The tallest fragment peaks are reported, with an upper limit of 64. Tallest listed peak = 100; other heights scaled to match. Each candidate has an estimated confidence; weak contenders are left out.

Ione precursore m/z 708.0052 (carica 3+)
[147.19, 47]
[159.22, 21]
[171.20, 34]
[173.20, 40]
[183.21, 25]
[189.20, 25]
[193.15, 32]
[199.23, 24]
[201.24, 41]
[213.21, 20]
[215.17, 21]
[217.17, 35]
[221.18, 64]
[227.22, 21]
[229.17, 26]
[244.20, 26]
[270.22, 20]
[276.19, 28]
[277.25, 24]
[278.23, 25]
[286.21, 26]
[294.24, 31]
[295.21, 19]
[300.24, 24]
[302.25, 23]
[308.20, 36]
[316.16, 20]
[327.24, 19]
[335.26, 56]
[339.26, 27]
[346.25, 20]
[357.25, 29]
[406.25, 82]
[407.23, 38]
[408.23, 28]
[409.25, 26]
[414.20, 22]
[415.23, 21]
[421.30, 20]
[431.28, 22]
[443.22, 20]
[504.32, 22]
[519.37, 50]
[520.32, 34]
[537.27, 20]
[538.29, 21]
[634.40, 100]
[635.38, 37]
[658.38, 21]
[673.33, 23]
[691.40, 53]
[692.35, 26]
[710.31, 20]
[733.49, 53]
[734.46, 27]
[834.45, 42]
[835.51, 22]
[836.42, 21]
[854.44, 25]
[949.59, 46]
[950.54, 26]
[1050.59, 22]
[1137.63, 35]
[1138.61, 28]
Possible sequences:
1. YGSGSLSGYLSTDTVDIAGMK (prob. 0.99)
Modified residues: none; Calculated monoisotopic mass: 2120.9936 Da; Share of listed intensity explained: 47%; Bonds covered: 13 of 20; Protein match: Lysosomal aspartic protease (409341, A0A7M7R743); Position in protein: 128-148; Species: Apis mellifera; Measured neutral mass: 2120.994 Da; Order not shown by the fragments: Y1-G2, G4-L10
What each peak is:
y1: 147.19
a2: 193.15
b2: 221.18
y2: 278.23
b3: 308.20
y3: 335.26
y4: 406.25
y5: 519.37
y6: 634.40
y6 isotope: 635.38
b8-H2O: 691.40
b8-H2O isotope: 692.35
y7: 733.49
y7 isotope: 734.46
y8: 834.45
y8 isotope: 835.51
b9-H2O: 854.44
y9: 949.59
y9 isotope: 950.54
y10: 1050.59
y11: 1137.63
y11 isotope: 1138.61

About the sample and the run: Sample from Apis mellifera. Hemolymph hemocytes pelleted, washed with EDTA-DPBS or EDTA-ABC, cell-surface shaving with trypsin 1 h at 37°C, supernatant further digested 16 h, Omix tip cleanup; nano LC (uPAC column) on Orbitrap Exploris 240, 60 min DDA shotgun. Recorded for this sample: material: hemocytes; extract: cell-surface tryptic shaving peptides. The peptides result from digestion with trypsin. Precursors were fragmented using HCD; instrument: Orbitrap Exploris 240. Fragment masses are of low resolution, good to about 0.5 m/z.